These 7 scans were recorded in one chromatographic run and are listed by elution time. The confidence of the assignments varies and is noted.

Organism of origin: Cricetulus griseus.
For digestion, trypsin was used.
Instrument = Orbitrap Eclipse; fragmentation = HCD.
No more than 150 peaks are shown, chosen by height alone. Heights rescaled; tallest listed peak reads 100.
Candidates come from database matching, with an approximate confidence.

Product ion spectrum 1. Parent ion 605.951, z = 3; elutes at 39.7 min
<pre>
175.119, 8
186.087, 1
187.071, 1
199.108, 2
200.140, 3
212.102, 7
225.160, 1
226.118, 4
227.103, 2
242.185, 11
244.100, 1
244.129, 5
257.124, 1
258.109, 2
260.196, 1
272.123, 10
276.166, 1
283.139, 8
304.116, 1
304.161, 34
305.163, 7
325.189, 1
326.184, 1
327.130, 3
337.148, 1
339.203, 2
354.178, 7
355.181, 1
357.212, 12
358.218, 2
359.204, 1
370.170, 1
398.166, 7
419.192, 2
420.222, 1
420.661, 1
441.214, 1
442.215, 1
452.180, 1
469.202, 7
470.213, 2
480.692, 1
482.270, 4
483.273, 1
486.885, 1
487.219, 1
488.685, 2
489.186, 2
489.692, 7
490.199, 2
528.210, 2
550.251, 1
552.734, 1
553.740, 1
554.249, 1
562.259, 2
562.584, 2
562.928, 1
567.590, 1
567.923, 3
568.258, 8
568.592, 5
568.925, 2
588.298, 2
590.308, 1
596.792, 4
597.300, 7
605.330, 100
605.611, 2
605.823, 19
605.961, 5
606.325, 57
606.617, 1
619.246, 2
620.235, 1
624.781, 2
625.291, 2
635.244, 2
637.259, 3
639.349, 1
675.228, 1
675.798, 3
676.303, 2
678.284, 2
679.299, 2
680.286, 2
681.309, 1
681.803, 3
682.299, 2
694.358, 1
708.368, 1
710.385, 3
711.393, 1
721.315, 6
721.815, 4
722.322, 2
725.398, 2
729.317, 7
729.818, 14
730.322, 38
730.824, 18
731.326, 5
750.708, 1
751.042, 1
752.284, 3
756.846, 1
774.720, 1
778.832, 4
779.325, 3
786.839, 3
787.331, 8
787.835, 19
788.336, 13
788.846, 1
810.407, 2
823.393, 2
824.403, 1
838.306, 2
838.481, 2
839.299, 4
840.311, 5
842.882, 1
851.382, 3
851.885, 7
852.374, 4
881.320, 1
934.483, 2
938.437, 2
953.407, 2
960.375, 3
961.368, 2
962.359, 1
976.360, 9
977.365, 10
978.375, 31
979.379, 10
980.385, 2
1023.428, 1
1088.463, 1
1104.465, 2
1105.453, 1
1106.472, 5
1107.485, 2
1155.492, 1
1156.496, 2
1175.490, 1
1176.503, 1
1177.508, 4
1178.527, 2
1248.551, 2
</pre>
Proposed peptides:
- IKDPNAAKPEDW[+31.9898]DER, very likely, 90%
Fragment annotation: 175.119 -> y1+, 186.087 -> int NA, 199.108 -> int PE-CO, 200.140 -> int AK, 212.102 -> int PN, 225.160 -> b2-NH3+, 227.103 -> int PE, 242.185 -> b2+, 244.129 -> int KD, 257.124 -> int NAA, 283.139 -> int PNA, 304.161 -> y2+, 305.163 -> y2+ 13C, 327.130 -> int DPN, 339.203 -> b3-H2O+, 354.178 -> int PNAA, 355.181 -> int PNAA 13C, 357.212 -> b3+, 358.218 -> b3+ 13C, 398.166 -> int DPNA, 419.192 -> y3+, 480.692 -> y7-H2O++, 482.270 -> int PNAAK, 483.273 -> int PNAAK 13C, 487.219 -> y12+++, 489.692 -> y7++, 553.740 -> y8++, 568.258 -> y14+++, 568.592 -> y14+++ 13C, 568.925 -> y14+++ 13C2, 590.308 -> b11++, 619.246 -> y4-H2O+, 620.235 -> y4-NH3+, 624.781 -> y10++, 637.259 -> y4+, 639.349 -> b6+, 675.228 -> int PEDW[+31.9898]D, 681.803 -> y11++, 682.299 -> y11++ 13C, 710.385 -> b7+, 711.393 -> b7+ 13C, 721.315 -> y12-H2O++, 721.815 -> y12-H2O++ 13C, 722.322 -> y12-H2O++ 13C2, 730.322 -> y12++, 730.824 -> y12++ 13C, 731.326 -> y12++ 13C2, 752.284 -> y5+, 756.846 -> b13++, 778.832 -> y13-H2O++, 787.835 -> y13++, 788.336 -> y13++ 13C, 838.481 -> b8+, 842.882 -> y14-H2O++, 851.885 -> y14++, 881.320 -> y6+, 960.375 -> y7-H2O+, 978.375 -> y7+, 979.379 -> y7+ 13C, 980.385 -> y7+ 13C2, 1088.463 -> y8-H2O+, 1106.472 -> y8+, 1107.485 -> y8+ 13C, 1177.508 -> y9+, 1248.551 -> y10+

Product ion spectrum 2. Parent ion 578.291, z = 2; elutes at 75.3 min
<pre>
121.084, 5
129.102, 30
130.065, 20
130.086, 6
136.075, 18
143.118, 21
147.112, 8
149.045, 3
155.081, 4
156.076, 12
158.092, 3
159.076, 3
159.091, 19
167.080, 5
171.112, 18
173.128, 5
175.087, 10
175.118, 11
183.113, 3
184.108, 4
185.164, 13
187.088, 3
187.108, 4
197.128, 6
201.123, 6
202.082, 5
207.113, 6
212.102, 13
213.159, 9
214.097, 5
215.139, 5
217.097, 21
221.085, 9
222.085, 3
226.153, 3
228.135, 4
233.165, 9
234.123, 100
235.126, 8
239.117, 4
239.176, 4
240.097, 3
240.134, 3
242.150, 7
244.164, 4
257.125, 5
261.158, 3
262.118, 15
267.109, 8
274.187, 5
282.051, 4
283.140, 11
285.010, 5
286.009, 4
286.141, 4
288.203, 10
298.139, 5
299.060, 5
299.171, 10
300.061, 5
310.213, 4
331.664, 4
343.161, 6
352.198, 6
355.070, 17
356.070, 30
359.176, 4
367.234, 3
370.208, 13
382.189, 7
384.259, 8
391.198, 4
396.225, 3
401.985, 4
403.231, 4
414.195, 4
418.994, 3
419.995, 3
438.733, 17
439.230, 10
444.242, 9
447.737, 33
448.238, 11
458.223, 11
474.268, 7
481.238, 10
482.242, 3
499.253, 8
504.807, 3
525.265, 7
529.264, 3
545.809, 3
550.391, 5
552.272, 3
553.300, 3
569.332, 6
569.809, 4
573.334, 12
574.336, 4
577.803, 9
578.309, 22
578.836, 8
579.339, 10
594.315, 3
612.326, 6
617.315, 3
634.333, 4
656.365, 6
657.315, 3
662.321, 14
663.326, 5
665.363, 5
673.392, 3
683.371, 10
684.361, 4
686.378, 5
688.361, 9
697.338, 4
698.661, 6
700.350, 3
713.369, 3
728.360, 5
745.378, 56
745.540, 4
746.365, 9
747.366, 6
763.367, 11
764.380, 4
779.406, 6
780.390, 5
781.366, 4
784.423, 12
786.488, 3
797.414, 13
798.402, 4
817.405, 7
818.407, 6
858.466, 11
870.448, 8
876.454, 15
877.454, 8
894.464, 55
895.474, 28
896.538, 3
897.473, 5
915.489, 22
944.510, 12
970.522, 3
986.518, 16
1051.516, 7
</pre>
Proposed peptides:
- NFPNAIEHTL, near certain, 99%
Fragment annotation: 215.139 -> y2-H2O+, 234.123 -> a2+, 235.126 -> a2+ 13C, 262.118 -> b2+, 283.140 -> int PNA, 299.171 -> int NAI, 352.198 -> y3-H2O+, 370.208 -> y3+, 396.225 -> int PNAI, 438.733 -> y8-H2O++, 447.737 -> y8++, 448.238 -> y8++ 13C, 481.238 -> y4-H2O+, 482.242 -> y4-H2O+ 13C, 499.253 -> y4+, 525.265 -> int PNAIE, 662.321 -> int PNAIEH, 663.326 -> int PNAIEH 13C, 665.363 -> y6-H2O+, 683.371 -> y6+, 779.406 -> y7-H2O+, 780.390 -> y7-NH3+, 797.414 -> y7+, 876.454 -> y8-H2O+, 877.454 -> y8-H2O+ 13C, 894.464 -> y8+, 895.474 -> y8+ 13C

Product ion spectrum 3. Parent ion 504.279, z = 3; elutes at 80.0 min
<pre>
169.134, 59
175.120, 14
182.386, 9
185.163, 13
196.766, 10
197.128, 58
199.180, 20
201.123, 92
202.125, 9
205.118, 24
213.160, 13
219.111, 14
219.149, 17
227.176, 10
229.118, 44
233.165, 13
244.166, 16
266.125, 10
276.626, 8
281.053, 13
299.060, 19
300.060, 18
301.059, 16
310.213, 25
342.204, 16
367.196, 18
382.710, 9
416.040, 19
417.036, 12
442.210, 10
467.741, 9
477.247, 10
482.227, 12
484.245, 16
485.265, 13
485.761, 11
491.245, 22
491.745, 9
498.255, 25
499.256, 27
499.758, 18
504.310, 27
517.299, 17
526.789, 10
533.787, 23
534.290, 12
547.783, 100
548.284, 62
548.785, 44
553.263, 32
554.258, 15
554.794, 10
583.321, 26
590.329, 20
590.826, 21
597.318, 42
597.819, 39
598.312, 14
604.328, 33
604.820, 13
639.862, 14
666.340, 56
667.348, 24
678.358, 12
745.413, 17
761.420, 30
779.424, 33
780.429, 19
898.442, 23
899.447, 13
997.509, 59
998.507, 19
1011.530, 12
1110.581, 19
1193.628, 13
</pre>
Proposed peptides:
- AGHFDKEIVPVLVS, likely, 80%
Fragment annotation: 205.118 -> y2+, 266.125 -> b3+, 310.213 -> int IVP, 342.204 -> int EIV, 499.256 -> b9++, 499.758 -> b9++ 13C, 547.783 -> b10++, 548.284 -> b10++ 13C, 548.785 -> b10++ 13C2, 597.318 -> b11++, 597.819 -> b11++ 13C, 898.442 -> b8+, 899.447 -> b8+ 13C, 997.509 -> b9+, 998.507 -> b9+ 13C, 1193.628 -> b11+

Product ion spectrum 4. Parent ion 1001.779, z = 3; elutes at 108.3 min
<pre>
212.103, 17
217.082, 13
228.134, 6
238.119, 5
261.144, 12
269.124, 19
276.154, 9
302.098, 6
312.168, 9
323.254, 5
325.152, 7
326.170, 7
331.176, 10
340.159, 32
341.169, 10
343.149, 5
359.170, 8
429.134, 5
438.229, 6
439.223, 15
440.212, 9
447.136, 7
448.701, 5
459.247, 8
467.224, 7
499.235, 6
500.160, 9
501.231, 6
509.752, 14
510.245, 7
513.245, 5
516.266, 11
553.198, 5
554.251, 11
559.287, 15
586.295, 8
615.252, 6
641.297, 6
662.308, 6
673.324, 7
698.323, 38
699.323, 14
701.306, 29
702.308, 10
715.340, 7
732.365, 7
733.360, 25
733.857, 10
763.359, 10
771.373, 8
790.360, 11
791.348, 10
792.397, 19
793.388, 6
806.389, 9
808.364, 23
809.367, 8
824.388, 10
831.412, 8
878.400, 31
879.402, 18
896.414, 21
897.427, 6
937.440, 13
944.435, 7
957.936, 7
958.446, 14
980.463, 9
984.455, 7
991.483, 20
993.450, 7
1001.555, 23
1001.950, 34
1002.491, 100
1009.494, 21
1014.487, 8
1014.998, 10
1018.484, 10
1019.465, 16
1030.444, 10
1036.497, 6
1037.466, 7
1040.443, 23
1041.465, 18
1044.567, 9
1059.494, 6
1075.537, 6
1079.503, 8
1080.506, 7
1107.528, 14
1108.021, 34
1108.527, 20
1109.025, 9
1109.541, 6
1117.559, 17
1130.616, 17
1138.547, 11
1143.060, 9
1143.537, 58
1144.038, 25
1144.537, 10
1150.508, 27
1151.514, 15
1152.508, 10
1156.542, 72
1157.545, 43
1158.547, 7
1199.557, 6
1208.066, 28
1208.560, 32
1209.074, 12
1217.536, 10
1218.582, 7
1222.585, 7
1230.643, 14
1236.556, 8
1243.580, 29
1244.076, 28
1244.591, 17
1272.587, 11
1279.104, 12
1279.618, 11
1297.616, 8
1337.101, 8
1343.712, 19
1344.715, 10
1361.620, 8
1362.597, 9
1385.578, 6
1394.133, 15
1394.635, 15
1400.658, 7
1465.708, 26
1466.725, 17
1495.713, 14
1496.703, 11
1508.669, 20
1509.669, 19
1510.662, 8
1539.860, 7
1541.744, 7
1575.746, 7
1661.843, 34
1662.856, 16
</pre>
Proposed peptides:
- SEDDAAEAGELSGEELKQ[+0.9840]IAEEDFYEK, very likely, 85%
Fragment annotation: 217.082 -> b2+, 276.154 -> y2+, 302.098 -> int DDA, 429.134 -> b4-H2O+, 439.223 -> y3+, 447.136 -> b4+, 500.160 -> b5-H2O+, 586.295 -> y4+, 701.306 -> y5+, 702.308 -> y5+ 13C, 958.446 -> y16++, 1030.444 -> y8+, 1079.503 -> y18++, 1108.021 -> y19++, 1108.527 -> y19++ 13C, 1109.025 -> y19++ 13C2, 1143.537 -> y9+, 1144.537 -> y9+ 13C, 1199.557 -> y21-NH3++, 1208.066 -> y21++, 1208.560 -> y21++ 13C, 1243.580 -> y22++, 1244.076 -> y22++ 13C, 1272.587 -> y10+, 1279.104 -> y23++, 1394.133 -> y25++, 1394.635 -> y25++ 13C, 1400.658 -> y11+, 1495.713 -> y12-H2O+

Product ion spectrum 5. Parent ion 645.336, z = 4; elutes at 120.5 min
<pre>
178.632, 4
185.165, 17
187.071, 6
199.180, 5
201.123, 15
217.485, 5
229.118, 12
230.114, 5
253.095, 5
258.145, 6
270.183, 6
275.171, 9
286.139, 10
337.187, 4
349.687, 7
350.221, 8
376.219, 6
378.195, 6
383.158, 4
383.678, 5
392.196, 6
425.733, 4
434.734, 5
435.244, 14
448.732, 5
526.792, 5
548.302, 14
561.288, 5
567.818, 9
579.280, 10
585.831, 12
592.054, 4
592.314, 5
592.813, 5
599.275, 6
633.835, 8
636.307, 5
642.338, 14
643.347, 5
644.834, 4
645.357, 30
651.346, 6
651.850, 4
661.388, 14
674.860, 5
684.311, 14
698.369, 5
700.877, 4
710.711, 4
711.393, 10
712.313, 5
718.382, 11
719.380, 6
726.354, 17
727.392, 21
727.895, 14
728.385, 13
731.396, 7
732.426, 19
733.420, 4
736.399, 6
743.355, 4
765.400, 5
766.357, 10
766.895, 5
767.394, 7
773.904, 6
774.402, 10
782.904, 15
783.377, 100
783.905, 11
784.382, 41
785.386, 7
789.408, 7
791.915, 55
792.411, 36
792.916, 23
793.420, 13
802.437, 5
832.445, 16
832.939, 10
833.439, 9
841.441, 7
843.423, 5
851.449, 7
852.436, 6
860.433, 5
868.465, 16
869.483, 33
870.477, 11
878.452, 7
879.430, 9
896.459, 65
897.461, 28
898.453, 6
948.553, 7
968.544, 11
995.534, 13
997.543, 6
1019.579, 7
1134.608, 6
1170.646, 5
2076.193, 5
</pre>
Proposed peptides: no confident match

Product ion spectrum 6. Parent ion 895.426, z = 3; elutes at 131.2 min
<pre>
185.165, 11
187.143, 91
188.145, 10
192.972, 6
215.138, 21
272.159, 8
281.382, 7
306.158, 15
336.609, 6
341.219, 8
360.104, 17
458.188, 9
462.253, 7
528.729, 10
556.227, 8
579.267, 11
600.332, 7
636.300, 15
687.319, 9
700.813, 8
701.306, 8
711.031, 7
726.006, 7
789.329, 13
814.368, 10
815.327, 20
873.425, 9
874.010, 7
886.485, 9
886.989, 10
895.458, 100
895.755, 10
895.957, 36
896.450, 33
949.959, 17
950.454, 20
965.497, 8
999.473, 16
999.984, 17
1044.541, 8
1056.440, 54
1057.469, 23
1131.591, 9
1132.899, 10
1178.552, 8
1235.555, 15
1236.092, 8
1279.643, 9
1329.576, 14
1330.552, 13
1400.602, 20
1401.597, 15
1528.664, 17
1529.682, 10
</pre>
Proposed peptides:
- TIEDDLVSALVQAGCIPENHGTDMR, very likely, 90%
Fragment annotation: 187.143 -> a2+, 188.145 -> a2+ 13C, 215.138 -> b2+, 272.159 -> int SAL, 306.158 -> y2+, 341.219 -> int LVQ, 360.104 -> int EDD, 528.729 -> y9++, 556.227 -> b5-H2O+, 687.319 -> b6+, 700.813 -> y13++, 814.368 -> y15++, 873.425 -> b8+, 949.959 -> y18++, 950.454 -> y18++ 13C, 999.473 -> y19++, 1056.440 -> y9+, 1235.555 -> y23++, 1329.576 -> y12+, 1400.602 -> y13+, 1401.597 -> y13+ 13C, 1528.664 -> y14+

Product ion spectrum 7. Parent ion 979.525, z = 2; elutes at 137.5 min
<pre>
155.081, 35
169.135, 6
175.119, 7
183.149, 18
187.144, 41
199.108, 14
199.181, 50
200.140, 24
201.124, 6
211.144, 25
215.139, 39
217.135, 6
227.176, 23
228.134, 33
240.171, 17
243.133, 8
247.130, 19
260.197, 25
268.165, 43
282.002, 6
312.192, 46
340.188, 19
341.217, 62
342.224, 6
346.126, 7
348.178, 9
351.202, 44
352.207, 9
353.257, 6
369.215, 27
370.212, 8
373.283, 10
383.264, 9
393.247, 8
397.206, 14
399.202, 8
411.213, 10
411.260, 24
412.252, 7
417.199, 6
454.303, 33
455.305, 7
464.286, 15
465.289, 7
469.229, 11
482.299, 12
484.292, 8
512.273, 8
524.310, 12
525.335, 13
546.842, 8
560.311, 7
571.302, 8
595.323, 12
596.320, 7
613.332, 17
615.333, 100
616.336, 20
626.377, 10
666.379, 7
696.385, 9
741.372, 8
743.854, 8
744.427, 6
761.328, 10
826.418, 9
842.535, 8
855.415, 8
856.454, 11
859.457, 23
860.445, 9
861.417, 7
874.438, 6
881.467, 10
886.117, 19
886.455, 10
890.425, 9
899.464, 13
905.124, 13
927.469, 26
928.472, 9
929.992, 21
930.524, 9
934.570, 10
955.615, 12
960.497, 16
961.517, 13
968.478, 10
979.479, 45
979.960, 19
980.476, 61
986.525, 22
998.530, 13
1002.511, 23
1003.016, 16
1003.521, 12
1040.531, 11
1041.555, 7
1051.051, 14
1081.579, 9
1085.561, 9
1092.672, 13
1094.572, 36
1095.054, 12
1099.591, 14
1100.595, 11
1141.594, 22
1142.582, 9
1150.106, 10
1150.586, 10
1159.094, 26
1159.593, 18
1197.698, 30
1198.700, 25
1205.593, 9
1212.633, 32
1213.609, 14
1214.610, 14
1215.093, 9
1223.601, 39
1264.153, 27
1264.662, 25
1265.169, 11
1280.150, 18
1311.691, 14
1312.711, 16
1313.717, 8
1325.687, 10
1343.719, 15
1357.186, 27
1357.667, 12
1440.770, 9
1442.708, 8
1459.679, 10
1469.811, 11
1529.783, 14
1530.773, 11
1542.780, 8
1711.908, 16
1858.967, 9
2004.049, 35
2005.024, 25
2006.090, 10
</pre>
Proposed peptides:
- NILIATGSEVTPFPGITID, near certain, 99%
Fragment annotation: 200.140 -> a2+, 228.134 -> b2+, 247.130 -> y2+, 268.165 -> int PGI, 341.217 -> b3+, 342.224 -> b3+ 13C, 348.178 -> y3+, 369.215 -> int PGIT, 399.202 -> int PFPG, 417.199 -> int SEVT, 454.303 -> b4+, 455.305 -> b4+ 13C, 482.299 -> int PGITI, 525.335 -> b5+, 613.332 -> int PFPGIT, 615.333 -> y6+, 616.336 -> y6+ 13C, 626.377 -> b6+, 666.379 -> b7-NH3+, 859.457 -> y8+, 881.467 -> b9-H2O+, 899.464 -> b9+, 960.497 -> y9+, 998.530 -> b10+, 1041.555 -> y10-H2O+, 1081.579 -> b11-H2O+, 1099.591 -> b11+, 1100.595 -> b11+ 13C, 1325.687 -> b13-H2O+, 1343.719 -> b13+, 1440.770 -> b14+, 1711.908 -> b17+